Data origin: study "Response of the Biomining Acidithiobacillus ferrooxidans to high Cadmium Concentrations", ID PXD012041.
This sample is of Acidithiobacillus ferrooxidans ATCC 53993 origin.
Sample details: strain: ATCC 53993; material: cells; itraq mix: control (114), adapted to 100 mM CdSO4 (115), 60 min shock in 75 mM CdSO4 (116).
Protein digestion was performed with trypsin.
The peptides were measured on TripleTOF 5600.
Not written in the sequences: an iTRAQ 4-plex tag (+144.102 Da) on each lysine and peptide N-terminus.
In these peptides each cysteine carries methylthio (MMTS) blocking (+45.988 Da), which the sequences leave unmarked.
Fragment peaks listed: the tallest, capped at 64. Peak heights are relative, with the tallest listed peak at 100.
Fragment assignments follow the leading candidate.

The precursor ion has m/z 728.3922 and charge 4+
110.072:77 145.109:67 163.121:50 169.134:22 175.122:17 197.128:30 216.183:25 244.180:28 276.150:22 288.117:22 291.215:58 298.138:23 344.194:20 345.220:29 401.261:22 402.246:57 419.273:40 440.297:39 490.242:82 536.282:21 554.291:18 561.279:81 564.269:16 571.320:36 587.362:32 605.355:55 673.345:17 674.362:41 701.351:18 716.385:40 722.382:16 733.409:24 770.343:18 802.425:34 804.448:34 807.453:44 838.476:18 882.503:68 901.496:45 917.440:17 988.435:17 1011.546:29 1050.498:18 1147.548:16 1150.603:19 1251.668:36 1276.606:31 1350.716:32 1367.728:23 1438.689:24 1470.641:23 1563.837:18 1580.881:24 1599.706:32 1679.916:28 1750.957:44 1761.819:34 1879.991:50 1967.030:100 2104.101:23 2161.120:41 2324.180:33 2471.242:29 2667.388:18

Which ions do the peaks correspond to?
175.122 y1 +R
345.220 y3 +AV
571.320 y5 +PE
882.503 y8 +PIT
1011.546 y9 +E
1367.728 y12 +VTR
1580.881 y14 +NV
1679.916 y15 +V
1750.957 y16 +A
1879.991 y17 +E
1967.030 y18 +S
2104.101 y19 +H
2161.120 y20 +G
2324.180 y21 +Y
2471.242 y22 +F
2667.388 y24 +PV
244.180 b1 +V
440.297 b3 +PV
587.362 b4 +F
807.453 b6 +YG
554.291 y5-NH3
1150.603 y10-NH3
1251.668 y11-NH3
1350.716 y12-NH3
1563.837 y14-NH3
216.183 a1
169.134 internal-PV-CO
197.128 internal-PV
288.117 internal-SEA
298.138 internal-PEA
344.194 internal-PVF
110.072 imm H
145.109 cleaved tag

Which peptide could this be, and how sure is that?
VPVFYGHSEAVNVVTREPITPEAVR [99%]

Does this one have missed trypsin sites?
1: after R16.

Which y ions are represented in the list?
y1, y3, y5, y8, y9, y12, y14, y15, y16, y17, y18, y19, y20, y21, y22 and y24.

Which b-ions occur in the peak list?
b1, b3, b4 and b6.